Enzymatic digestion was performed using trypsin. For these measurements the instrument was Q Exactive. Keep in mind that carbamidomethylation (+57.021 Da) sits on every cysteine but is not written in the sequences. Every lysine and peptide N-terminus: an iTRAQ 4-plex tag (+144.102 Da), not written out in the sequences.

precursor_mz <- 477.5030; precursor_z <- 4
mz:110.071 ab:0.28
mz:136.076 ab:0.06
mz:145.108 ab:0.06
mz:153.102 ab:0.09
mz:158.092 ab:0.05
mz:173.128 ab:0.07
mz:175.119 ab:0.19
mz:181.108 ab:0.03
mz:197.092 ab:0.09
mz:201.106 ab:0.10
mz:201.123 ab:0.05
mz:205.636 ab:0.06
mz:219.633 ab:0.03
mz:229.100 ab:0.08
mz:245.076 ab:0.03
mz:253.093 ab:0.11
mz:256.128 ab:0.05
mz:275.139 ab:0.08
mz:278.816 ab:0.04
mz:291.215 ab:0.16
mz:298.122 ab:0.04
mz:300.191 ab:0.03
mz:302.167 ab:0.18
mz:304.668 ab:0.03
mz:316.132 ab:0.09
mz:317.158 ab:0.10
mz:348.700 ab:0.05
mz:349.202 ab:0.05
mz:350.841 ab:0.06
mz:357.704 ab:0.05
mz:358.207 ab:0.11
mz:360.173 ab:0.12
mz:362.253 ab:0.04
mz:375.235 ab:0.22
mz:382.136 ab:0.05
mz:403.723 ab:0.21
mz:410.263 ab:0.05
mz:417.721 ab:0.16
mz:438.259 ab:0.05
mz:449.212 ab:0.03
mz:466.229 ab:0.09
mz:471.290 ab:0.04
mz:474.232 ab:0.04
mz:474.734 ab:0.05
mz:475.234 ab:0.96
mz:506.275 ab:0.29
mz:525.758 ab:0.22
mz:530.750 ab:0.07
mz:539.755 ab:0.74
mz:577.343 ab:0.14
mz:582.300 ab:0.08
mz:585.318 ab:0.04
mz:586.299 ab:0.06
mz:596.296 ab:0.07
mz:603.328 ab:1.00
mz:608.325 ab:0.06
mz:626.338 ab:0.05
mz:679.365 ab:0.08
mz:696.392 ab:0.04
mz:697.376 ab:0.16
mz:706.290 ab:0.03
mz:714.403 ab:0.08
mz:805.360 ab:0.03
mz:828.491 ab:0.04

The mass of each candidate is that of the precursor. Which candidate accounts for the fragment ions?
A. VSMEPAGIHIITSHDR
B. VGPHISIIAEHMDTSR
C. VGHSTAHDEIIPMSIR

Result: C, VGHSTAHDEIIPMSIR. A count of matched b and y ions gives 2 for A, 1 for B and 16 for C.

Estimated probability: 99%
Fragment matches:
y5 603.328
b8(2+) 475.234
b9(2+) 539.755
y4 506.275
immonium H 110.071
y3 375.235
y1 175.119
y5(2+) 302.167
b7(2+) 417.721
b6 697.376
b9(3+) 360.173
y3-NH3 358.207
internal HD 253.093
b8(3+) 317.158
internal PM-CO 201.106
internal PMS 316.132
b8-H2O(2+) 466.229
b6-H2O 679.365
internal PM 229.100
internal SI-CO 173.128
b10(2+) 596.296
b9-H2O(2+) 530.750
whole tag 145.108
b5-H2O 608.325
y5-NH3 586.299
y1-NH3 158.092
b3 438.259
internal HDE 382.136
a3 410.263
b5 626.338
internal SI 201.123
b7(3+) 278.816
internal PMS-H2O 298.122
y5-H2O 585.318
internal DE 245.076
b3(2+) 219.633
b5-H2O(2+) 304.668